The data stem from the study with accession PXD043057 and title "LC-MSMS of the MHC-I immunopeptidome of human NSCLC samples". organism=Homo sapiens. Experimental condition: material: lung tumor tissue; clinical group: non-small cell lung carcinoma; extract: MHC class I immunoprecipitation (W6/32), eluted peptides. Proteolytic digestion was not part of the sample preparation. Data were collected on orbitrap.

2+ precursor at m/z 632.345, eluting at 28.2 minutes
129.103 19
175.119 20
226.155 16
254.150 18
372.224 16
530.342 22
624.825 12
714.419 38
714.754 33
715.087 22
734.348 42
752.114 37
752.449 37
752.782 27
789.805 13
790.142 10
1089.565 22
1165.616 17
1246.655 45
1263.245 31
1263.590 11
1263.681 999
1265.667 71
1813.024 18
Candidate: ARDLYDAGVKR (prob. 0.60); other (prob. 0.40)
Annotated peaks: 175.12 = y1, 530.34 = y5, 734.35 = b6, 1089.57 = b10, 1263.68 = prec